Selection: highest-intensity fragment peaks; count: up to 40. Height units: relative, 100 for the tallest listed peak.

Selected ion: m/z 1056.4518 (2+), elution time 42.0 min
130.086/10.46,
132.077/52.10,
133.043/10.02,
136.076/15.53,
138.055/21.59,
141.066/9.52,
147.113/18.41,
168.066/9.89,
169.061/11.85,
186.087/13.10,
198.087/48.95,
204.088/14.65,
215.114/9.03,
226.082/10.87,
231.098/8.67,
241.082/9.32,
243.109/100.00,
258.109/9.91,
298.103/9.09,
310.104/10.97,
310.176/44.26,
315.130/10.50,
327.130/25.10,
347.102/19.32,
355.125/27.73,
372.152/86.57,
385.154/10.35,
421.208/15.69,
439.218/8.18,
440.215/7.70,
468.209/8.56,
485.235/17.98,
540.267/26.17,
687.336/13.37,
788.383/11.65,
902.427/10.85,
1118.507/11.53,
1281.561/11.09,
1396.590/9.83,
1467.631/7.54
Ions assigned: 147.113 is y1 +K | 310.176 is y2 +Y | 439.218 is y3 +E | 540.267 is y4 +T | 687.336 is y5 +F | 788.383 is y6 +T | 902.427 is y7 +N | 1118.507 is y9 +SE | 1281.561 is y10 +Y | 1396.590 is y11 +D | 1467.631 is y12 +A | 243.109 is b2 +[Carbamidomethyl]-GQ | 372.152 is b3 +E | 485.235 is b4 +L | 130.086 is y1-NH3 | 421.208 is y3-H2O | 226.082 is b2-NH3 | 355.125 is b3-NH3 | 468.209 is b4-NH3 | 215.114 is a2 | 231.098 is int. TE | 258.109 is int. QE | 347.102 is int. C[Carbamidomethyl]AD | 133.043 is imm C(cam) | 136.076 is imm Y
Putative IDs:
- [Carbamidomethyl]-GQELC[Carbamidomethyl]ADYSENTFTEYK 65%
Measured neutral mass: 2110.889 Da

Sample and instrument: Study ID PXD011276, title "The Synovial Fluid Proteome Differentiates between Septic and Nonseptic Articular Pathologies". The sample was obtained from Equus caballus. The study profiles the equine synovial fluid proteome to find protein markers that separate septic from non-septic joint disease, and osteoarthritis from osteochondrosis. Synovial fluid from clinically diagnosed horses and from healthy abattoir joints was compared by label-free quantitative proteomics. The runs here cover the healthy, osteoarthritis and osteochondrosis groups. The sample: material: synovial fluid; health: healthy; collection: post mortem, abattoir; extract: ProteoMiner low-abundance protein enrichment, on-bead tryptic digest. Proteolytic enzyme: trypsin. The peptides were measured on Q Exactive.